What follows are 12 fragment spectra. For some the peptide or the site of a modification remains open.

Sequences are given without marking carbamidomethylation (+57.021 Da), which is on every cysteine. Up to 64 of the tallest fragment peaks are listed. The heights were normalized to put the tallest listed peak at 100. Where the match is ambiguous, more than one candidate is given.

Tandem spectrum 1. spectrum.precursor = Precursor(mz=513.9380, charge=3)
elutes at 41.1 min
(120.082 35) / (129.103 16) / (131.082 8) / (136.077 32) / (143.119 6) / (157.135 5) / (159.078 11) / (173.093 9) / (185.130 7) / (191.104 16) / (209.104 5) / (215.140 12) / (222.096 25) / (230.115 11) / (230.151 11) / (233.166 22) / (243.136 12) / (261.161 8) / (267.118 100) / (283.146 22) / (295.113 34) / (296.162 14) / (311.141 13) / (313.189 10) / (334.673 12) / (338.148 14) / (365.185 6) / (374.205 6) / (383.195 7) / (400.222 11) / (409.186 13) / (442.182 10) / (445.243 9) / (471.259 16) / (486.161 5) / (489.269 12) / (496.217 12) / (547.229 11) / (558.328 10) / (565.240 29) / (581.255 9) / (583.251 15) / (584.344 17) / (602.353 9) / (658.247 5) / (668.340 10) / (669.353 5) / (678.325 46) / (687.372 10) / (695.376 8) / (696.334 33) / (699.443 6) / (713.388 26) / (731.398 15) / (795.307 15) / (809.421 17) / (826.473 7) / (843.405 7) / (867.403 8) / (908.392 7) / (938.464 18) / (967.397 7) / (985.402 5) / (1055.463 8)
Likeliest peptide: AEHASSLLELASTT(-18.01)K 0.65 or AEHASSLLELAST(-18.01)TK 0.20
Too few site-determining ions to place the modification firmly.
Neutral mass: 1538.792 Da
Identified fragments, assuming the first: b7-H2O at 678.325 | b7 at 696.334 | b6-H2O at 565.240 | y7-H2O at 713.388 | b9 at 938.464 | y6-H2O at 584.344 | b8 at 809.421 | y5-H2O at 471.259 | y1-H2O at 129.103 | b6 at 583.251 | y7 at 731.398 | b3 at 338.148 | b4 at 409.186 | y5 at 489.269 | b5 at 496.217 | y4-H2O at 400.222 | y2 at 230.151 | y3-H2O at 313.189 | a7 at 668.340 | y6 at 602.353 | a2 at 173.093 | y8-H2O at 826.473

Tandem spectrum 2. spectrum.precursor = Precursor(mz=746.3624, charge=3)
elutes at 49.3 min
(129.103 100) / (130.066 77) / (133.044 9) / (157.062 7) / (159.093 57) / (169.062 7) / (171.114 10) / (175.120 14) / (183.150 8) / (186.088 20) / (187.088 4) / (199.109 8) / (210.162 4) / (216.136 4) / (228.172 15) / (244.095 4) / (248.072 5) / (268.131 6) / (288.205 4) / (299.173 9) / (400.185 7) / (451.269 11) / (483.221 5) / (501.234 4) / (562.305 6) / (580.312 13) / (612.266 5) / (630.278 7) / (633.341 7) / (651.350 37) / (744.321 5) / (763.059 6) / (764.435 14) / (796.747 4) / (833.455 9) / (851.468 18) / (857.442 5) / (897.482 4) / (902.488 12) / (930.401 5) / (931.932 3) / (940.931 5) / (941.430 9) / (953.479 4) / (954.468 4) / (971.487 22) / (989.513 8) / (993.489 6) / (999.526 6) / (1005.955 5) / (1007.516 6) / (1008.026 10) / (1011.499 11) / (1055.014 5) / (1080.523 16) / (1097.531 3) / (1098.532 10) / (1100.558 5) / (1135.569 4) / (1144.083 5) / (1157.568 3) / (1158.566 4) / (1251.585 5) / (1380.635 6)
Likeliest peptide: KVPTSNTEGGWS(-18.01)CSLAEYIR 0.90
Modifications: dehydration on S12
Neutral mass: 2236.065 Da
Order taken from the database: K1-V2, P3-E8
Identified fragments: immonium W at 159.093 | y5 at 651.350 | b10 at 971.487 | y7 at 851.468 | y9 at 1080.523 | b2 at 228.172 | y1 at 175.120 | y6 at 764.435 | y4 at 580.312 | y3 at 451.269 | y8 at 1011.499 | y7-H2O at 833.455 | immonium C(cam) at 133.044 | internal PTSN at 400.185 | internal PTSNTE at 630.278 | y5-H2O at 633.341 | y8-H2O at 993.489 | y12 at 1380.635 | y4-H2O at 562.305 | b8 at 857.442 | internal PTSNT at 501.234 | b11 isotope at 1158.566 | b10-NH3 at 954.468 | internal EGG at 244.095 | b10-H2O at 953.479 | y2 at 288.205 | b2-H2O at 210.162 | b11 at 1157.568

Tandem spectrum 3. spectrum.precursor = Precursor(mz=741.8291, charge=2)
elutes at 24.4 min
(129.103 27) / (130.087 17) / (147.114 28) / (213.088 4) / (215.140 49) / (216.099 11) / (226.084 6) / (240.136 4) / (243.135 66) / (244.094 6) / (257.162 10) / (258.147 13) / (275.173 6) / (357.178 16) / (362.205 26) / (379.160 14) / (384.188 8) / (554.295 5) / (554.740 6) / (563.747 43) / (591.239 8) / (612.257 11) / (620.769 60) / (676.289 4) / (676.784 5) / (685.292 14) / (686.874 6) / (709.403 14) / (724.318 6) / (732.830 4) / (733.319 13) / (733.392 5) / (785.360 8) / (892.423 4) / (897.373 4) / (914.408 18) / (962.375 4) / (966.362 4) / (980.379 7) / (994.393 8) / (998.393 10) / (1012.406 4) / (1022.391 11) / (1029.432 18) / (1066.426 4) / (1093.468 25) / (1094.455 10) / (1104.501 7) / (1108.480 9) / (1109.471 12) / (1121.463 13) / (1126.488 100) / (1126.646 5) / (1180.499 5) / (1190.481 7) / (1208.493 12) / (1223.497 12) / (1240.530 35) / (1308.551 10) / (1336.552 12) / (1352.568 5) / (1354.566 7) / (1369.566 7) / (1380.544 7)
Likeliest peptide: LENPDEACAVSQK with a sodium ion in place of a proton (+21.982 Da); the site is not settled 0.90
Neutral mass: 1481.644 Da
Identified fragments: y10 at 1126.488 | b2 at 243.135 | y11++ at 620.769 | a2 at 215.140 | y10++ at 563.747 | y11 at 1240.530 | y1 at 147.114 | y1-H2O at 129.103 | y3 at 362.205 | a10 at 1093.468 | y9 at 1029.432 | y1-NH3 at 130.087 | b3 at 357.178 | y12++ at 685.292 | y2-NH3 at 258.147 | b10 at 1121.463 | precursor-NH3++ at 733.319 | y11-NH3 at 1223.497 | b11 at 1208.493 | b12 at 1336.552 | y11-NH3++ at 612.257 | internal SQ at 216.099 | b9 at 1022.391 | y2-H2O at 257.162 | a12 at 1308.551 | y10-H2O at 1108.480 | b5 at 591.239 | a9 at 994.393 | y12 at 1369.566 | b11-H2O at 1190.481 | internal EN-H2O at 226.084 | internal EN at 244.094 | y10-H2O++ at 554.740 | y2 at 275.173 | a11 at 1180.499 | y9-NH3 at 1012.406 | y8 at 892.423 | precursor-H2O++ at 732.830 | y12-H2O++ at 676.289

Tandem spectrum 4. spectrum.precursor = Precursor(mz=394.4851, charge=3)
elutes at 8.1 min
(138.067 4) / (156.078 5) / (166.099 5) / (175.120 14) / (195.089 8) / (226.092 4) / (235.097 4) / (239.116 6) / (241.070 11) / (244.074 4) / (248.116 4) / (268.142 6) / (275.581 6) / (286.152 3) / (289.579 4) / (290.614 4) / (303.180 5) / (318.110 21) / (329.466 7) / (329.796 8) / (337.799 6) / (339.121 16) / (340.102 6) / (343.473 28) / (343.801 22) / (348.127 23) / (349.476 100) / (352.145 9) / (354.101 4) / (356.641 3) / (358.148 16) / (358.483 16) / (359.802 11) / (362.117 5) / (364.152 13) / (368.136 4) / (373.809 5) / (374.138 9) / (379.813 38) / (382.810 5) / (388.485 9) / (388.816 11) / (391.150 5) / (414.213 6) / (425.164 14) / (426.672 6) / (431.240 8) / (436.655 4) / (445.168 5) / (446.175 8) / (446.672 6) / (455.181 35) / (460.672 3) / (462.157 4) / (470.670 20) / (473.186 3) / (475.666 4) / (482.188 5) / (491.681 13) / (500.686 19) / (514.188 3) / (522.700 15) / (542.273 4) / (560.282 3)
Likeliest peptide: HTACNEQQR plus a calcium ion in place of two protons (+37.947 Da), site not determined 0.90
Neutral mass: 1180.433 Da
Identified fragments: y5-NH3++ at 348.127 | y8++ at 522.700 | y1 at 175.120 | precursor-NH3+++ at 388.816 | precursor-H2O+++ at 388.485 | y3 at 431.240 | b2 at 239.116 | y3-NH3 at 414.213 | y2 at 303.180 | y6++ at 436.655 | y4-H2O++ at 290.614 | y8-NH3++ at 514.188 | y2-NH3 at 286.152 | y5++ at 356.641

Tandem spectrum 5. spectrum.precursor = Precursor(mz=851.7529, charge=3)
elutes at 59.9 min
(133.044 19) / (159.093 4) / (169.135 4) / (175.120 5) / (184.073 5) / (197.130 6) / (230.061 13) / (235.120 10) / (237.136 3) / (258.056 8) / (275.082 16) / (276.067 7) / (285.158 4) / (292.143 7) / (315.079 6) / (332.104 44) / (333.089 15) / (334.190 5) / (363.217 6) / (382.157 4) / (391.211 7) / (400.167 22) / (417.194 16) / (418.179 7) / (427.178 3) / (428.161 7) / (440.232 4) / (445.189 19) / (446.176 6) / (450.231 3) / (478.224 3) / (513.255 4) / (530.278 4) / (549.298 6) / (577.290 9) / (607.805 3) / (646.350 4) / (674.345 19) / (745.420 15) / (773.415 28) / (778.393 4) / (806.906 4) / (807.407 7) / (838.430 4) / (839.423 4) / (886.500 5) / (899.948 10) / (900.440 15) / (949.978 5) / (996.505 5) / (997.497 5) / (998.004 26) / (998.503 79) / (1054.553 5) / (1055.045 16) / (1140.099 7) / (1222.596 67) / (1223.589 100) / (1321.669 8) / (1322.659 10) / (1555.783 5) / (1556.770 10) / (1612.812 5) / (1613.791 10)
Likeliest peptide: unidentified
Neutral mass: 2552.237 Da

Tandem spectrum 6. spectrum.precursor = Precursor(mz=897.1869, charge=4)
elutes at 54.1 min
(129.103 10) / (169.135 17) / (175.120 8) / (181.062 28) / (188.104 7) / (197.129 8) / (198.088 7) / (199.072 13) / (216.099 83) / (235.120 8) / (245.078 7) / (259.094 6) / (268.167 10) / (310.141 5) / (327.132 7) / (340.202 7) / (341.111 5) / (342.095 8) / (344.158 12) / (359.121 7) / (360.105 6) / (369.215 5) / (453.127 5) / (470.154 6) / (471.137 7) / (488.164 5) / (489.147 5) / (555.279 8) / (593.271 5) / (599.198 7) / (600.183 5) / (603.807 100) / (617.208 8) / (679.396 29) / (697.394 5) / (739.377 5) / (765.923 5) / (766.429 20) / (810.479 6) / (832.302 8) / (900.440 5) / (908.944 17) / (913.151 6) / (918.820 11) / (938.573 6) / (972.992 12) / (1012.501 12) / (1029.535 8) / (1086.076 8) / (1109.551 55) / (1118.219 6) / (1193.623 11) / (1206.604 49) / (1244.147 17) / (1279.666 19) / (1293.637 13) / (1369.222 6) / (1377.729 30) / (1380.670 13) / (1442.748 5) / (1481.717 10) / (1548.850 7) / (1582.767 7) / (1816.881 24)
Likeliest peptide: SQQN(+0.98)DEEPVATSQLLKPHTTSSPPDMSPFFLR 0.70 or SQQNDEEPVATSQLLKPHTTSSPPDMSPFFLR isolated at M+1 0.15
A deamidated peptide is hard to tell from a heavier isotope of the unmodified one.
Neutral mass: 3584.718 Da
Identified fragments, assuming the first: y10++ at 603.807 | b2 at 216.099 | y9 at 1109.551 | y10 at 1206.604 | y25++ at 1377.729 | y5 at 679.396 | y16 at 1816.881 | y6 at 766.429 | y23++ at 1279.666 | y16++ at 908.944 | internal PV-CO at 169.135 | y22++ at 1244.147 | y11 at 1293.637 | b2-NH3 at 199.072 | y12 at 1380.670 | y17++ at 972.992 | b3 at 344.158 | y8 at 1012.501 | y25+++ at 918.820 | y21++ at 1193.623 | y13 at 1481.717 | internal PVA at 268.167 | y9++ at 555.279 | y18++ at 1029.535 | internal N(+0.98)DE-H2O at 342.095 | internal PV at 197.129 | y1 at 175.120 | internal PH at 235.120 | b7 at 832.302 | y19++ at 1086.076 | y14 at 1582.767 | internal QN(+0.98)D at 359.121 | internal DE at 245.078 | y5++ at 340.202 | b2-H2O at 198.088 | b3-NH3 at 327.132 | a2 at 188.104 | internal EE at 259.094 | internal N(+0.98)DE at 360.105 | y25-NH3++ at 1369.222 | internal N(+0.98)DEE at 489.147 | internal PPD at 310.141 | internal PVAT at 369.215 | internal QN(+0.98)DE at 488.164

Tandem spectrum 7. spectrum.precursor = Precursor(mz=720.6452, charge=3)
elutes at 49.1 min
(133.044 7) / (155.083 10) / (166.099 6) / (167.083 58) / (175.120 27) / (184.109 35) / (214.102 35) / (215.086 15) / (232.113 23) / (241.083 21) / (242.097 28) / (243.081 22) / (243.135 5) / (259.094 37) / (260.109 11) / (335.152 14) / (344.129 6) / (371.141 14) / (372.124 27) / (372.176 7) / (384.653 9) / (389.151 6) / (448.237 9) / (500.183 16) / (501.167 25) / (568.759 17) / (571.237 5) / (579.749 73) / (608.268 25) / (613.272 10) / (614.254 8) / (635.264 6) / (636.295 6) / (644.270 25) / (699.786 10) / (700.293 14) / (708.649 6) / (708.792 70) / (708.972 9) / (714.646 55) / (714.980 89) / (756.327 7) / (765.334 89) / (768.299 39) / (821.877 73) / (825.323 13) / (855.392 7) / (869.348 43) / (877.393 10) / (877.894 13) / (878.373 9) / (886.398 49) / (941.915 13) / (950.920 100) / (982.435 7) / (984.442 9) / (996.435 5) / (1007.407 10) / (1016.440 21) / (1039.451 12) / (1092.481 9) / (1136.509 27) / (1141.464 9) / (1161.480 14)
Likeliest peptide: QMEELIEEPGLTCCICR with a sodium ion in place of a proton (+21.982 Da) (unlocalised) 0.90
Neutral mass: 2158.914 Da
Identified fragments: y15++ at 950.920 | y12++ at 765.334 | precursor-NH3+++ at 714.980 | y13++ at 821.877 | y11++ at 708.792 | precursor-H2O+++ at 714.646 | y14++ at 886.398 | y6 at 869.348 | y5 at 768.299 | internal EE at 259.094 | b2-H2O at 242.097 | y1 at 175.120 | b3-NH3 at 372.124 | y9 at 1136.509 | y4 at 608.268 | b4-NH3 at 501.167 | a2 at 232.113 | b2-NH3 at 243.081 | y16++ at 1016.440 | internal EE-H2O at 241.083 | y9++ at 568.759 | b4-H2O at 500.183 | y11-H2O++ isotope at 700.293 | y2 at 335.152 | b10-NH3 at 1161.480 | b3-H2O at 371.141 | y15-H2O++ at 941.915 | y14-H2O++ isotope at 877.894 | y8 at 1039.451 | b2 at 260.109 | b8-NH3 at 1007.407 | y11-H2O++ at 699.786 | b5-H2O at 613.272 | internal PG at 155.083 | y14-H2O++ at 877.393 | y3 at 448.237 | y5++ at 384.653 | b5-NH3 at 614.254 | internal EEL at 372.176 | immonium C(cam) at 133.044 | y7 at 982.435 | y12-H2O++ at 756.327 | b3 at 389.151 | internal EL at 243.135

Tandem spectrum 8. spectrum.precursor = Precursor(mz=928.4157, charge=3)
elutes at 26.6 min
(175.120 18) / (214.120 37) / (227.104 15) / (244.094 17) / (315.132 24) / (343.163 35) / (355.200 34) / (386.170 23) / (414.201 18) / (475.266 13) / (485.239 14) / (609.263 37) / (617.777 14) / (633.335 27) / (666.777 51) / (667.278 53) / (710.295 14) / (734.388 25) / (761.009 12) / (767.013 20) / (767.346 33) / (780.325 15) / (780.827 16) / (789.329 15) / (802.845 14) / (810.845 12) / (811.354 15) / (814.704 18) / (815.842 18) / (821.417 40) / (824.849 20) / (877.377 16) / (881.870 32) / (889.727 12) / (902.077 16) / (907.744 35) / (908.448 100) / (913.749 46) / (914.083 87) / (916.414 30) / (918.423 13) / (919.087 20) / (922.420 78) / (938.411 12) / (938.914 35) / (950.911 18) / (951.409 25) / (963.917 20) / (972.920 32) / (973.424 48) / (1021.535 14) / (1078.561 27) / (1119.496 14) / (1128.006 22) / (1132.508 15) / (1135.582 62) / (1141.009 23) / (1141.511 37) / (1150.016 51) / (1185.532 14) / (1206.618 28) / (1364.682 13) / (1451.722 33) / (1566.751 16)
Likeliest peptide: VNEAAPEKPQDDSGTAGGISSTSASVNR and a calcium ion in place of two protons (+37.947 Da), position not fixed by the fragments 0.90
Neutral mass: 2782.225 Da
Identified fragments: y9 at 908.448 | precursor-H2O+++ at 922.420 | y12 at 1135.582 | b12++ isotope at 667.278 | y23++ at 1150.016 | b12++ at 666.777 | b20-NH3++ at 973.424 | y8 at 821.417 | y23-NH3++ at 1141.511 | b11++ at 609.263 | b2 at 214.120 | b3 at 343.163 | y16 at 1451.722 | b20-H2O++ at 972.920 | b18++ at 881.870 | y13 at 1206.618 | y6 at 633.335 | y11 at 1078.561 | y7 at 734.388 | internal NEA at 315.132 | y23-H2O++ at 1141.009 | internal NEAA at 386.170 | b16++ at 824.849 | y1 at 175.120 | b4 at 414.201 | b16-H2O++ at 815.842 | internal NE at 244.094 | b15-H2O++ isotope at 780.827 | y17 at 1566.751 | b8 at 877.377 | b15++ at 789.329 | b15-H2O++ at 780.325 | y10 at 1021.535 | y24++ at 1185.532 | b13++ at 710.295 | b5 at 485.239 | y4 at 475.266 | y15 at 1364.682 | b19++ at 938.411

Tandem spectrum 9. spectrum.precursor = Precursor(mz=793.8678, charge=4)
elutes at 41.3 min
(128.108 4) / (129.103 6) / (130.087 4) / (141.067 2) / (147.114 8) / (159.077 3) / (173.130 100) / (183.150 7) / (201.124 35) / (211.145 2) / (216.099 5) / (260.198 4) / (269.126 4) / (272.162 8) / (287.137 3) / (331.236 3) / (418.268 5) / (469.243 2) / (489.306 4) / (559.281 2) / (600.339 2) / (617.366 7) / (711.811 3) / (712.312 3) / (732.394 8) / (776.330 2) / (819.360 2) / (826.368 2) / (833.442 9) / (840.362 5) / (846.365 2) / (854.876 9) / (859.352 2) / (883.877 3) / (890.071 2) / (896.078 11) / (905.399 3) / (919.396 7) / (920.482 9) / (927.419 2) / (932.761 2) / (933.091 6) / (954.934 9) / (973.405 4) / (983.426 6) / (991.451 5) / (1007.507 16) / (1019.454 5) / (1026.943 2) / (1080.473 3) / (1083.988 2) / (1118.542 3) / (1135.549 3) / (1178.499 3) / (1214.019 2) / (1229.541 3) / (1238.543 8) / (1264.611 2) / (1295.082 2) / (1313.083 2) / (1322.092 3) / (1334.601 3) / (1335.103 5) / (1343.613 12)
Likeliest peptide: TVASQPISTQTLVEGENDEQSSTDQASAIK plus a potassium ion in place of a proton (+37.956 Da), site not determined 0.90
Neutral mass: 3171.442 Da
Identified fragments: a2 at 173.130 | b2 at 201.124 | y10 at 1007.507 | y25++ at 1343.613 | y9 at 920.482 | y8 at 833.442 | y1 at 147.114 | y7 at 732.394 | y23++ at 1238.543 | b3 at 272.162 | y6 at 617.366 | internal PI-CO at 183.150 | y1-H2O at 129.103 | y25-NH3++ at 1335.103 | y4 at 418.268 | internal SQ at 216.099 | internal ASQ-H2O at 269.126 | y1-NH3 at 130.087 | y5 at 489.306 | y2 at 260.198 | y18++ at 973.405 | y11-NH3 at 1118.542 | y3 at 331.236 | y20++ at 1080.473 | internal ASQ at 287.137 | internal AS at 159.077 | y25-H2O++ at 1334.601 | y23-H2O++ at 1229.541 | y6-NH3 at 600.339 | y24++ at 1295.082 | internal PI at 211.145 | y12 at 1264.611 | internal AS-H2O at 141.067 | b5-H2O at 469.243 | y11-H2O++ at 559.281

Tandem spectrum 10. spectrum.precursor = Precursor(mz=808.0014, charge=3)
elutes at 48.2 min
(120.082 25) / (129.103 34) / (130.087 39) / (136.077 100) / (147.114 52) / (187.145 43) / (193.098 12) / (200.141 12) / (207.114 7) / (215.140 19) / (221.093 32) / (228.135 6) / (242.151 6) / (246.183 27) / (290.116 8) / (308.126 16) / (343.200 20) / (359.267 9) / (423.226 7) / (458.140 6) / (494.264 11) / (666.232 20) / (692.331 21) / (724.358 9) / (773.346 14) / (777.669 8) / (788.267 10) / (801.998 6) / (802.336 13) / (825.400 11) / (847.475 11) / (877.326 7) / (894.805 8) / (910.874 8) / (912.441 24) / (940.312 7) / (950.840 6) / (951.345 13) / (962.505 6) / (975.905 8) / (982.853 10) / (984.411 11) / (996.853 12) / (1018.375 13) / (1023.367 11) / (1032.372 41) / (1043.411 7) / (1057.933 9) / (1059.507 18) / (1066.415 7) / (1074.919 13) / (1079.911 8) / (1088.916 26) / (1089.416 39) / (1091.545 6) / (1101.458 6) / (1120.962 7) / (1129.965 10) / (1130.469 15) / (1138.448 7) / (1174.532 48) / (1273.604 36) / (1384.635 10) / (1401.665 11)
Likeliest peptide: not identified
Neutral mass: 2420.982 Da

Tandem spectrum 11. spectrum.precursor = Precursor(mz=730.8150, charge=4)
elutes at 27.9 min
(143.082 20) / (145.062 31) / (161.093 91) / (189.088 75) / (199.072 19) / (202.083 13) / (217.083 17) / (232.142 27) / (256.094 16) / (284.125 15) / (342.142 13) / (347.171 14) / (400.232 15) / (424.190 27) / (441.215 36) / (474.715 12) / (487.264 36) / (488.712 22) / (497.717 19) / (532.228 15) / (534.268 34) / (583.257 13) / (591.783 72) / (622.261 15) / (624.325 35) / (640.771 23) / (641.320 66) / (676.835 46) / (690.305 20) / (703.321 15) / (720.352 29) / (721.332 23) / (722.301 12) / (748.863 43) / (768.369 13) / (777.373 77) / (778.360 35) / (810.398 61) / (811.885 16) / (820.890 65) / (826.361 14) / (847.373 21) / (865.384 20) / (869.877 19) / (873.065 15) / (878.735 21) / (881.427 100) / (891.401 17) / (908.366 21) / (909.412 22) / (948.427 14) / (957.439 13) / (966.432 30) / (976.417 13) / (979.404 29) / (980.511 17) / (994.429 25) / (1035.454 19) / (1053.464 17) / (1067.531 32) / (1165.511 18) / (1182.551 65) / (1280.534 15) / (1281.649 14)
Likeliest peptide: TSPADHGGSVGSESGGSAVDSVAGEHSVS(+79.97)GR 0.85 or TSPADHGGSVGSESGGSAVDSVAGEHS(+79.97)VSGR 0.05
Too few site-determining ions to place the modification firmly.
Modifications: phosphorylation on S29
Neutral mass: 2919.231 Da
Order taken from the database: T1-S2, P3-V10, G15-A18, S21-V22, H26-S29, G30-R31
Identified fragments, assuming the first: y9-H3PO4 at 881.427 | a2 at 161.093 | y17-H3PO4++ at 777.373 | b2 at 189.088 | y12-H3PO4++ at 591.783 | y13-H3PO4++ at 641.320 | y12-H3PO4 at 1182.551 | y18-H3PO4++ at 820.890 | y14-H3PO4++ at 676.835 | y16-H3PO4++ at 748.863 | y9-H3PO4++ at 441.215 | y5-H3PO4 at 487.264 | y6-H3PO4 at 624.325 | y11-H3PO4++ at 534.268 | y11-H3PO4 at 1067.531 | internal GS at 145.062 | b11 at 966.432 | y15-H3PO4++ at 720.352 | y9 at 979.404 | y2 at 232.142 | y12++ at 640.771 | b10 at 909.412 | y8 at 908.366 | y13++ at 690.305 | y18++ at 869.877 | internal SE-H2O at 199.072 | b24++ at 1035.454 | y11 at 1165.511 | b12 at 1053.464 | internal SE at 217.083 | b10-H2O at 891.401 | internal PAD at 284.125 | y4-H3PO4 at 400.232 | y12 at 1280.534 | b11-H2O at 948.427 | y17++ at 826.361 | y11++ at 583.257 | internal GGS at 202.083 | y21-H3PO4++ at 957.439 | y6 at 722.301 | b11-H2O++ at 474.715

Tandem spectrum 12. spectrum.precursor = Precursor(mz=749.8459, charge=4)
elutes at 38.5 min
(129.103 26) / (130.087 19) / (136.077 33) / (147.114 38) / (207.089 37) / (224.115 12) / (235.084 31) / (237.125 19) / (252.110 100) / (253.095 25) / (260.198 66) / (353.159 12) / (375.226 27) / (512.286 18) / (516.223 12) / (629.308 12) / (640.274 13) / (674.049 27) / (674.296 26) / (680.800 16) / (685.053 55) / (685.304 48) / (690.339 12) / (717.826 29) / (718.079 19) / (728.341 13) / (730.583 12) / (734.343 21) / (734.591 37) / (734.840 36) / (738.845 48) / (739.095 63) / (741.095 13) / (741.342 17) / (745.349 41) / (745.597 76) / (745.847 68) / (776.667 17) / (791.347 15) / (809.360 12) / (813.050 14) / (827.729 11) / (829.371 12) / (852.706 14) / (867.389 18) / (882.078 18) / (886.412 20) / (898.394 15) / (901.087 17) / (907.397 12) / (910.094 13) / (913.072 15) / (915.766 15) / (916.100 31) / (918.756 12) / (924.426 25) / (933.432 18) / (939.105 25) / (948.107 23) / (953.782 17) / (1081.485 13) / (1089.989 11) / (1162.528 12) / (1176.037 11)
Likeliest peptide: no peptide assigned
Neutral mass: 2995.354 Da

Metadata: Digestion protease: trypsin. Recorded with HCD fragmentation (instrument: Orbitrap Exploris 480).